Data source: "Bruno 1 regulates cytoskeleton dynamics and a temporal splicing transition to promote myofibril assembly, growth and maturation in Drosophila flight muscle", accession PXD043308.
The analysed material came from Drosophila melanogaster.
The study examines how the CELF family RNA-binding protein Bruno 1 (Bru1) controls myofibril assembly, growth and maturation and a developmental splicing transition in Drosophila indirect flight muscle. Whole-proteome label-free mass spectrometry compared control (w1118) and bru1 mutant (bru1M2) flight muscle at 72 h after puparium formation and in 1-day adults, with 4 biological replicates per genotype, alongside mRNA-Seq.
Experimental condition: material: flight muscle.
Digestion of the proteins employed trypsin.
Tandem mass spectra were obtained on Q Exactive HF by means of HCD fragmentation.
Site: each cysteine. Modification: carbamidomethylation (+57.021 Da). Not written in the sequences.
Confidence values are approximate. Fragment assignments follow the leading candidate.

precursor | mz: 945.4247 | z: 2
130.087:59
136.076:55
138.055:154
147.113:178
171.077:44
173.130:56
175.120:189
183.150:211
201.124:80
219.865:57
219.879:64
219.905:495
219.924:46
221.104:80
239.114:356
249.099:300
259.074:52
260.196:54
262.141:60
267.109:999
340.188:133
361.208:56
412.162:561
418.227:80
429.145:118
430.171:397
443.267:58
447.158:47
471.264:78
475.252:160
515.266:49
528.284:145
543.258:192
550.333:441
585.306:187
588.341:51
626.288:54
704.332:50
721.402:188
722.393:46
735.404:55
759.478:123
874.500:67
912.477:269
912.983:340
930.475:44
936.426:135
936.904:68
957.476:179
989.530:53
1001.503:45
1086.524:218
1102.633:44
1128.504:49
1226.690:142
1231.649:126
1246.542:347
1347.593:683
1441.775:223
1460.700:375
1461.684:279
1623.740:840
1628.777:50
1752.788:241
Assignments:
imm. Y	136.076
y1	175.120
a2	239.114
b2-H2O	249.099
b2	267.109
b3-H2O	412.162
b3	430.171
a4	515.266
b4	543.258
y4	550.333
b5-H2O	626.288
precursor-H2O²⁺	936.426
precursor-NH3²⁺	936.904
y7	957.476
y8	1086.524
y9	1246.542
y10	1347.593
y11	1460.700
y12	1623.740
y13	1752.788
Best match: HEYLTCEYEDYVLR (prob. 99%)
Elemental formula: C84H120N20O28S
Precursor error: +2.5 ppm
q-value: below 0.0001
Organism: Drosophila melanogaster